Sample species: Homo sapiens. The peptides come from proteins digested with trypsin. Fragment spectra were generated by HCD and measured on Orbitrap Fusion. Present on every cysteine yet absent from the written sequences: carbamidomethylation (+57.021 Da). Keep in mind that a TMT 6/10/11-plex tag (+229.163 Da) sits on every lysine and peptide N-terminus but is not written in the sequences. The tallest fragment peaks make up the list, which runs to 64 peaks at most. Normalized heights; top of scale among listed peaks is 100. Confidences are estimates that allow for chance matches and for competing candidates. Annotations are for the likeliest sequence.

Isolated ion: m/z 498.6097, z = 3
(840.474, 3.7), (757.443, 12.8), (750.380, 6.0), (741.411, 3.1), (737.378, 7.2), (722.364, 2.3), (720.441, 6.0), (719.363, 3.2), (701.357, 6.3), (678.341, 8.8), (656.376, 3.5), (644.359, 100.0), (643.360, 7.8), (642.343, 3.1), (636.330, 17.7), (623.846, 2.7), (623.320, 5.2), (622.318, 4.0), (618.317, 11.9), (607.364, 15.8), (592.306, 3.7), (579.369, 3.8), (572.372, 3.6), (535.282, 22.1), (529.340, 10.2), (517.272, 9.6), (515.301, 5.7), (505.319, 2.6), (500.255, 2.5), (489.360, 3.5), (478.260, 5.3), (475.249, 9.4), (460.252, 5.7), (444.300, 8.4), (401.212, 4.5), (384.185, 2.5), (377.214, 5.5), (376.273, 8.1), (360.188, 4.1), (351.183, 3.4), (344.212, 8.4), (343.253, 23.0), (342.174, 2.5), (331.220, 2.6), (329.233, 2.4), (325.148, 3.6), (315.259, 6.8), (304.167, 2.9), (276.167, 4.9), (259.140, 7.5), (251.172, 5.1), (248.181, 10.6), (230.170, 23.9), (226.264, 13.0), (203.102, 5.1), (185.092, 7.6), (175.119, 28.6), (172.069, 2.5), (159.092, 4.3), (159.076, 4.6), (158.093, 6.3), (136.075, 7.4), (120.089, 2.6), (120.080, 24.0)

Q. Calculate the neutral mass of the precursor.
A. Multiplying (m/z − 1.00728) by 3 gives a neutral mass of 1492.807 Da.

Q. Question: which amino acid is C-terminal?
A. R = arginine.

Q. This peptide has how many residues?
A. 11 residues in total.

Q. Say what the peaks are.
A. [(175.119, "y1"), (276.167, "y2"), (377.214, "y3"), (478.260, "y4"), (535.282, "y5"), (636.330, "y6"), (737.378, "y7"), (343.253, "b1"), (644.359, "b3"), (757.443, "b4"), (158.093, "y1-NH3"), (259.140, "y2-NH3"), (360.188, "y3-NH3"), (460.252, "y4-H2O"), (517.272, "y5-H2O"), (618.317, "y6-H2O"), (719.363, "y7-H2O"), (840.474, "b5-H2O"), (315.259, "a1"), (159.076, "int. TG"), (185.092, "int. TT-H2O"), (203.102, "int. TT"), (159.092, "Imm-W"), (230.170, "whole tag")]

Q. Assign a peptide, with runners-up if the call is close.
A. LWDLTTGTTTR 99%